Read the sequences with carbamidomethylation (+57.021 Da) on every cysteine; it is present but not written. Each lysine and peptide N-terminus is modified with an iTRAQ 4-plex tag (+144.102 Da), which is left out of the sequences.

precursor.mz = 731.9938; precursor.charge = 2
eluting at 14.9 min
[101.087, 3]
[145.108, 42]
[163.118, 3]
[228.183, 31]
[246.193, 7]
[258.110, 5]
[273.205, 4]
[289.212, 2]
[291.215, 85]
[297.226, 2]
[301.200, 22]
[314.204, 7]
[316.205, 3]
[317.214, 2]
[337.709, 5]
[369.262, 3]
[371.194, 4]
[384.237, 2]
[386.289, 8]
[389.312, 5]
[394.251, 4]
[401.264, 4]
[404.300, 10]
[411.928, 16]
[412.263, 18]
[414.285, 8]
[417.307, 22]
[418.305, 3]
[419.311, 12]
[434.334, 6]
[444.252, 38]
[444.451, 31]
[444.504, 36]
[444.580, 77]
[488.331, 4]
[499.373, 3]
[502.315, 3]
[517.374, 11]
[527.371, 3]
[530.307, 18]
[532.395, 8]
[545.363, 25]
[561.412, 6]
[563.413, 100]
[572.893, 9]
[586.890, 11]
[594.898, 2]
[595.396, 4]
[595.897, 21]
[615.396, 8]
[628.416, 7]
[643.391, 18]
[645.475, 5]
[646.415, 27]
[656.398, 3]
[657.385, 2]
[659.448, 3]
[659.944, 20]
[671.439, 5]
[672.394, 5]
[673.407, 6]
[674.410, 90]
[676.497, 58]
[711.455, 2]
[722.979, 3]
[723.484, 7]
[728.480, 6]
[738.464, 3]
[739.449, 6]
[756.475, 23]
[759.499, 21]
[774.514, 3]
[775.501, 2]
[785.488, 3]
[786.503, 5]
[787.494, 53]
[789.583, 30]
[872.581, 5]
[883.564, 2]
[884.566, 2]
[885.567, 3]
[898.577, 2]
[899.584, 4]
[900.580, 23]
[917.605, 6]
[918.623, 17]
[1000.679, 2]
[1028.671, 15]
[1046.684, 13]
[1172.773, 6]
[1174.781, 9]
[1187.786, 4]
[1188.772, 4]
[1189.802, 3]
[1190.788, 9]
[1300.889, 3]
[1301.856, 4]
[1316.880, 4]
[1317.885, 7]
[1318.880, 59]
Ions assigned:
y1 291.215
y2 563.413
y3 676.497
y4 789.583
y5 918.623
y6 1046.684
b1 417.307
b2 545.363
b3 674.410
b4 787.494
b4²⁺ 394.251
b5 900.580
b6 1172.773
b6²⁺ 586.890
y1-H2O 273.205
y6-H2O 1028.671
b3-H2O 656.398
b3-NH3 657.385
a1 389.312
a2 517.374
a3 646.415
a4 759.499
a5 872.581
prec-NH3²⁺ 723.484
int QE 258.110
int QEI 371.194
int LK 386.289
int ILK 499.373
int EILK 628.416
tag ion 145.108
Candidate: KQEILKK, probability 50%; else KQEIIKK, probability 45%
The I/L forms fit the peaks equally well.

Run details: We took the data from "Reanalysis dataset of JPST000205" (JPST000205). The sample was obtained from Homo sapiens. Sample conditions: strain: HCT116; material: cells; health: colorectal cancer; itraq mix: metastatic clone (116, 117) vs non-metastatic parent clone (114, 115). Peptides were generated by digestion with trypsin. Mass spectrometer used: LTQ Orbitrap Velos.